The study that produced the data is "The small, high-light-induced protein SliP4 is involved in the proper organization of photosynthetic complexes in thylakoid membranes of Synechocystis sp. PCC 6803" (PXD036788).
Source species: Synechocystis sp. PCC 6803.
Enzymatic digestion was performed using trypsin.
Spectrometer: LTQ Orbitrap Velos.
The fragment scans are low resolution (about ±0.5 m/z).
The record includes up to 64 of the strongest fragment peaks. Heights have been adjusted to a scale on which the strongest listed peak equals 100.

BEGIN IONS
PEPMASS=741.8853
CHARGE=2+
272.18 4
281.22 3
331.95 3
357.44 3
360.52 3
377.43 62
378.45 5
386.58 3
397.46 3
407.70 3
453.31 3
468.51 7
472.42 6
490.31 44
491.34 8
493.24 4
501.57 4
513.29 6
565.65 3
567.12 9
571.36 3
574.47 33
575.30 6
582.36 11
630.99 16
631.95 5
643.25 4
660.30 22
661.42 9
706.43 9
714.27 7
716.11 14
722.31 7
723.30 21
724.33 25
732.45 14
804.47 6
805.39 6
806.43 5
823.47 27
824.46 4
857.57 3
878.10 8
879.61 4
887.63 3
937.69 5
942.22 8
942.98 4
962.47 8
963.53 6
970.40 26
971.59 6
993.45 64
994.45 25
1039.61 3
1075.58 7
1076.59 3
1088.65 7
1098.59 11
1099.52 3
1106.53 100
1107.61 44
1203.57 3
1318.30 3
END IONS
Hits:
* DGVLQFYGLLPNF (prob. 99%)
Monoisotopic mass: 1481.7555 Da; Precursor mass error: +0.4 ppm; Explained intensity: 59%; From protein: NAD(P)H-quinone oxidoreductase chain 5 (ndhF, Q55429); Protein positions: 467-479; Protein's organism: Synechocystis sp.; Precursor neutral mass: 1481.756 Da; Peptide ends: one end was not made by the enzyme
Interpreted peaks: y3 377.43; y4 490.31; y8 970.40; y9 1098.59; b3 272.18; b5 513.29; b9 993.45; b10 1106.53; b11 1203.57; b10-H2O 1088.65; y6 or b6 660.30; y7 or b7 823.47; y3 M+1 378.45; y4 M+1 491.34; y8 M+1 971.59; b9 M+1 994.45; y9 M+1 1099.52; b10 M+1 1107.61